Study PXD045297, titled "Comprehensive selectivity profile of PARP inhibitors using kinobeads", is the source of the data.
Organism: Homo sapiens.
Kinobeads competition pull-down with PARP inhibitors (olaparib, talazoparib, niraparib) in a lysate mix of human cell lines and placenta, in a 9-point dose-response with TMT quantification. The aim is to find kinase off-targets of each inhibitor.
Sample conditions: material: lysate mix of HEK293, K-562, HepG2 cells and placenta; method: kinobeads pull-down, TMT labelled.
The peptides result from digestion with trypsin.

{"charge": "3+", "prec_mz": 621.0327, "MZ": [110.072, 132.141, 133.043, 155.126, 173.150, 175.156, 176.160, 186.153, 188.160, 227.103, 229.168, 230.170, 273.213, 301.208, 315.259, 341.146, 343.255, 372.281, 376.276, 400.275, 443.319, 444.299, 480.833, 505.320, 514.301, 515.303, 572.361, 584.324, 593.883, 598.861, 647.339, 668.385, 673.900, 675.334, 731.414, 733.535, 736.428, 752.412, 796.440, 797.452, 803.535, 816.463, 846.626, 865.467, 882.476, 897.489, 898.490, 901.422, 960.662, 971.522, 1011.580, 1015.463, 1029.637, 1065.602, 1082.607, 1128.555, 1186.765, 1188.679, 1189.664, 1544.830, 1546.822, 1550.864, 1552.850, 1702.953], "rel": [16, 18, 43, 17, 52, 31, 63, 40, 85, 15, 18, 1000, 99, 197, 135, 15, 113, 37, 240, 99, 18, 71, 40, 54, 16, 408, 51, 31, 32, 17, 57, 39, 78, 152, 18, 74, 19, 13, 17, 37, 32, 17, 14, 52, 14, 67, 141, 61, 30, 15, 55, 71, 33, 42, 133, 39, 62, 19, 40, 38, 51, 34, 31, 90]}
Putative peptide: [TMT6plex]-AVDC[Carbamidomethyl]PENIK[TMT6plex]K[TMT6plex] [confident]
PTMs: a TMT 6/10/11-plex tag on the N-terminus, carbamidomethylation on C4, a TMT 6/10/11-plex tag on K9 and a TMT 6/10/11-plex tag on K10
Chemical formula: C73[13C]12H144N17[15N]3O23S
Error: +0.8 ppm
Cleavages seen: 8 of 9
Protein: Serine/threonine-protein kinase Chk1 (CHEK1, O14757)
Taxon: Homo sapiens
Observed mass: 1860.076 Da
Peak annotations: 133.043: C(cam) immonium; 230.170: cleaved tag; 273.213: a1+; 301.208: b1+; 341.146: internal PEN; 372.281: a2+; 376.276: y1+; 400.275: b2+; 480.833: y4++; 515.303: b3+; 593.883: y6++; 647.339: a4+; 673.900: y7++; 675.334: b4+; 731.414: y8++; 733.535: y2+; 846.626: y3+; 901.422: b6+; 960.662: y4+; 1015.463: b7+; 1128.555: b8+; 1186.765: y6+